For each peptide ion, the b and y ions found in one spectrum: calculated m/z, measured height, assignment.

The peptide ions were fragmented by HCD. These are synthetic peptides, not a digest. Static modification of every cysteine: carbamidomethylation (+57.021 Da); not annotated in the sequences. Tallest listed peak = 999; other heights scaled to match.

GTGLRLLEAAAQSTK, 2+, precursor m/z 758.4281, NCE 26
147.1128	440	y(1)
216.0979	50	b(3)
248.1605	619	y(2)
335.1925	999	y(3)
456.2691	140	b(9)++
463.2511	340	y(4)
485.2831	140	b(5)
491.7876	280	b(10)++
527.3062	240	b(11)++
534.2882	390	y(5)
591.3355	200	b(12)++
594.3408	30	y(11)++
598.3671	80	b(6)
605.3253	220	y(6)
634.8515	170	b(13)++
650.8828	40	y(12)++
676.3624	699	y(7)
679.3936	100	y(13)++
685.3754	90	b(14)++
711.4512	190	b(7)
729.9174	110	y(14)++
805.4050	200	y(8)
840.4938	430	b(8)
911.5309	290	b(9)
918.4891	90	y(9)
982.5680	470	b(10)
1031.5731	110	y(10)
1053.6051	559	b(11)
1181.6637	609	b(12)
1268.6957	360	b(13)
1369.7434	270	b(14)

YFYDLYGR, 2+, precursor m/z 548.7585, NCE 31
175.1190	30	y(1)
232.1404	40	y(2)
311.1390	150	b(2)
395.2037	100	y(3)
508.2878	280	y(4)
623.3148	300	y(5)
786.3781	999	y(6)
933.4465	220	y(7)

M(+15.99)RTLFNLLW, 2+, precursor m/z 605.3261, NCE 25
205.0972	549	y(1)
318.1812	260	y(2)
390.1971	250	b(6)++
446.7391	539	b(7)++
503.2811	80	b(8)++
518.2755	20	b(4)
665.3439	60	b(5)
779.3868	440	b(6)
892.4709	999	b(7)
1005.5550	869	b(8)

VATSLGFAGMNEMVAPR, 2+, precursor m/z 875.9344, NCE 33
171.1128	180	b(2)
175.1190	190	y(1)
272.1717	220	y(2)
343.2088	300	y(3)
442.2773	50	y(4)
573.3177	140	y(5)
702.3604	50	y(6)
816.4033	180	y(7)
947.4437	50	y(8)
1004.4652	819	y(9)
1075.5023	739	y(10)
1222.5707	330	y(11)
1279.5922	999	y(12)
1392.6763	130	y(13)
1479.6970	130	b(15)

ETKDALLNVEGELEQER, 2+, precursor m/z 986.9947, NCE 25
175.1190	160	y(1)
231.0975	20	b(2)
304.1616	80	y(2)
359.1925	60	b(3)
432.2201	210	y(3)
474.2195	180	b(4)
545.2566	220	b(5)
557.2930	10	b(10)++
561.2627	160	y(4)
658.3406	320	b(6)
674.3468	210	y(5)
771.4247	330	b(7)
803.3893	80	y(6)
860.4108	599	y(7)
871.9496	330	y(15)++
885.4677	140	b(8)
922.4734	290	y(16)++
984.5360	270	b(9)
989.4534	869	y(8)
1088.5219	480	y(9)
1113.5786	170	b(10)
1170.6001	20	b(11)
1202.5648	999	y(10)
1299.6427	60	b(12)
1315.6488	689	y(11)
1412.7268	50	b(13)
1428.7329	270	y(12)
1499.7700	190	y(13)
1541.7693	50	b(14)
1614.7970	160	y(14)
1669.8279	20	b(15)
1742.8920	10	y(15)
1798.8705	30	b(16)

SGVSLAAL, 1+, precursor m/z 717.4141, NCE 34
132.1019	103	y(1)
145.0608	138	b(2)
203.1390	465	y(2)
244.1292	999	b(3)
274.1761	258	y(3)
331.1612	861	b(4)
387.2602	138	y(4)
444.2453	586	b(5)
474.2922	52	y(5)
515.2824	810	b(6)
586.3195	276	b(7)

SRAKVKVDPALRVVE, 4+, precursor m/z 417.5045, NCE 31
148.0604	478	y(1)
247.1288	43	y(2)
295.5153	261	b(8)+++
327.8662	174	b(9)+++
335.7216	174	b(6)++
385.2558	261	b(7)++
389.2399	43	b(11)+++
441.2736	999	b(12)+++
442.7693	999	b(8)++
443.2725	434	b(4)
474.2964	478	b(13)+++
491.2956	261	b(9)++
502.2984	261	y(4)
507.3192	348	b(14)+++
526.8142	304	b(10)++
542.3409	87	b(5)
615.3824	608	y(5)
670.4359	43	b(6)
686.4196	87	y(6)
710.9410	43	b(13)++
783.4723	87	y(7)
884.5312	43	b(8)